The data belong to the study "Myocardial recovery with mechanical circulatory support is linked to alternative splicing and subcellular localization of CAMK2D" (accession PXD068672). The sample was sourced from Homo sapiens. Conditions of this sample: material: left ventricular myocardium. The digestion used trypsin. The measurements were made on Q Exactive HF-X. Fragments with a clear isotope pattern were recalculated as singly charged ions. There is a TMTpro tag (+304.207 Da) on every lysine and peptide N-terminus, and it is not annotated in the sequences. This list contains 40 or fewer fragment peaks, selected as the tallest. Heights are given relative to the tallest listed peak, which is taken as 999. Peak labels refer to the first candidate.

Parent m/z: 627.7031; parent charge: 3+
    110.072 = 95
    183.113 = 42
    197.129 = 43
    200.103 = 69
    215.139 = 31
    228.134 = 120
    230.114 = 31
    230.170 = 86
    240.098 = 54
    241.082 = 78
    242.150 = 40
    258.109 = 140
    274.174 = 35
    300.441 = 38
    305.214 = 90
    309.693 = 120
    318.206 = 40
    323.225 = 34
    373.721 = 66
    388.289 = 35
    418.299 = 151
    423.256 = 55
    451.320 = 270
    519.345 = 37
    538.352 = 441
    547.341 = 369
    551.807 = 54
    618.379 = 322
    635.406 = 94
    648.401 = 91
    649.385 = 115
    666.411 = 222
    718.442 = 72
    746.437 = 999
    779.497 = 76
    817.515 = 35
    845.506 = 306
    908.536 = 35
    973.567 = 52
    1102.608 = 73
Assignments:
200.103: int(AQ)
228.134: int(QV)
230.114: int(QE-CO)
240.098: int(QE-H2O)
242.150: int(LQ)
258.109: int(QE)
305.214: intact tag
418.299: b1
451.320: y1
519.345: a2
538.352: y2
547.341: b2
618.379: b3
648.401: y3-H2O
649.385: y3-NH3
666.411: y3
718.442: a4
746.437: b4
779.497: y4
817.515: a5
845.506: b5
908.536: y5
973.567: b6
1102.608: b7
Plausible peptides:
- LEAQVQELQSK - 99%
Monoisotopic mass: 1880.0864 Da
Source protein: Myosin-11 (MYH11, P35749)
Position in protein: 1257-1267
Organism: Homo sapiens
Order not fixed by the main ion series: none